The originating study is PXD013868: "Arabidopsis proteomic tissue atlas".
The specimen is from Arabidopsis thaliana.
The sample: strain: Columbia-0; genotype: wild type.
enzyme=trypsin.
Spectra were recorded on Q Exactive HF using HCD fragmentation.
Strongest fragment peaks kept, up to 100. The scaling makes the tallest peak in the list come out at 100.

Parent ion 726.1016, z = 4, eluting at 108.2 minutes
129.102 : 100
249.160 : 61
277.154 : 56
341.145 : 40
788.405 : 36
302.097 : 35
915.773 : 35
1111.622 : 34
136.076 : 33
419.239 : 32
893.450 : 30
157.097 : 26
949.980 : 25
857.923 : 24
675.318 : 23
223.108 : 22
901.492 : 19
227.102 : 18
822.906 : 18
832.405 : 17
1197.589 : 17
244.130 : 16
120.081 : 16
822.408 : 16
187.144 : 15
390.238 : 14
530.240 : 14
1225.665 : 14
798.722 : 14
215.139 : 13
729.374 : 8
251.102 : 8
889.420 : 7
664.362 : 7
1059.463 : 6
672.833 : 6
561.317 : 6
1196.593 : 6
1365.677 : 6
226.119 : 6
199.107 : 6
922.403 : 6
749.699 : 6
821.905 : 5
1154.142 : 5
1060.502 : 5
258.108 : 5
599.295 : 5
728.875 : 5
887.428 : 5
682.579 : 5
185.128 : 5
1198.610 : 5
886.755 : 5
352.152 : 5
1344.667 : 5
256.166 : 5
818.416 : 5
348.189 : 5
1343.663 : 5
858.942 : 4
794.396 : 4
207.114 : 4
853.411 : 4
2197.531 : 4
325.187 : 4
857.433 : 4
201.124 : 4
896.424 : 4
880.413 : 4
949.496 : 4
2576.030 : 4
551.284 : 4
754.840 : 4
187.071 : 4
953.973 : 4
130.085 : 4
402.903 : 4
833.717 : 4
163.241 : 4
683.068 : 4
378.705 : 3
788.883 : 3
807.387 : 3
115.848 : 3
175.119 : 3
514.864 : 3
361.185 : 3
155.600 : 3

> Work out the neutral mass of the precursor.
Taking the proton mass 1.00728 off the m/z and then multiplying by 4 gives 2900.377 Da.

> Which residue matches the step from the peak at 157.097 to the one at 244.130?
Measured gap 87.033 versus residue mass 87.032: a match to serine (S).

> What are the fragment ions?
y1+ +R at 175.119, y4+ +LIC(cam) at 561.317, y6+ +MD at 807.387, y7+ +D at 922.403, y8+ +H at 1059.463, y8++ at 530.240, y12++ at 788.883, y13++ +E at 853.411, y19+++ at 749.699, y20++ +F at 1197.589, y20+++ at 798.722, y21+++ +T at 832.405, y22+++ +Y at 886.755, y23+++ +S at 915.773, b2+ +GV at 157.097, b3+ +S at 244.130, b12+ at 1196.593, b16++ at 857.923, y14-NH3++ at 880.413, b3-H2O+ at 226.119, a2+ at 129.102, SYT internal at 352.152, imm(F) at 120.081, imm(Y) at 136.076

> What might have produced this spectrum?
GVSYTFGADKVAEFLEKHDMDLIC(cam)R
Confidence: high
Other contenders: n/a

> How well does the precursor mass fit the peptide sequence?
Taking 726.1032 as the calculated m/z, the error equals -2.2 ppm.

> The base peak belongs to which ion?
The ion a2+ accounts for m/z 129.102: the first 2 residues (GV), charge 1+, minus CO.